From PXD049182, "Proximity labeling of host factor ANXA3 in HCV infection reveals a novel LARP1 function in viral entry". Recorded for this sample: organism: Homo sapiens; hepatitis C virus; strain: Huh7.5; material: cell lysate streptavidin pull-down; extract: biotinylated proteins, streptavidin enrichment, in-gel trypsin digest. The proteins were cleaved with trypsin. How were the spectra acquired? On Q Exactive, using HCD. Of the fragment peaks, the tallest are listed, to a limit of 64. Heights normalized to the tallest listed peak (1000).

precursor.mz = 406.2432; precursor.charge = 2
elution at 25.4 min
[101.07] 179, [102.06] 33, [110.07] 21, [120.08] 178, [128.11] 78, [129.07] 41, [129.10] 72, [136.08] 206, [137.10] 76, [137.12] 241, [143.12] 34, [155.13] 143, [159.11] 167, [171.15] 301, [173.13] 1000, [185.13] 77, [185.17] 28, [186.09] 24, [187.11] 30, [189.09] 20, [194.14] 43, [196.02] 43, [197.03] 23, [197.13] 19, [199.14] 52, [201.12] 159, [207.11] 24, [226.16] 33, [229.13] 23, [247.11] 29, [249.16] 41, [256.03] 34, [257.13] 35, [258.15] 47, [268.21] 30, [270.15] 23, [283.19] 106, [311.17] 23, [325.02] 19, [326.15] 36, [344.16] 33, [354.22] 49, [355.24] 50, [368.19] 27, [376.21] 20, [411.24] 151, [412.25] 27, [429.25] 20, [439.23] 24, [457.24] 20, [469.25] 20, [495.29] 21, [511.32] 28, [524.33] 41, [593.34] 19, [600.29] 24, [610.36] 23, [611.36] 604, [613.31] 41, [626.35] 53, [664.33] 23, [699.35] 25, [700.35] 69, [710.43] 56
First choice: TVSLGAGAK(+8.01) (0.99)
Modifications: a heavy SILAC label on K9 | Molecular formula: C28[13C]6H62N8[15N]2O12 | Monoisotopic mass: 810.4691 Da | Precursor error: +3.4 ppm | Share of listed intensity explained: 59% | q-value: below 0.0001 | Protein match: Nucleophosmin (NPM1, P06748) | Residues: 46-54
Fragment assignments:
173.13  a2+
611.36  y7+
137.12  y1-H2O+
101.07  int(GA-CO)
159.11  int(VS-CO)
201.12  b2+
411.24  y5+
155.13  y1+
283.19  y3+
710.43  y8+
354.22  y4+
258.15  int(SLG)
129.07  int(GA)
524.33  y6+
257.13  int(GAGA)
226.16  y2+
187.11  int(VS)
186.09  int(GAG)
270.15  b3-H2O+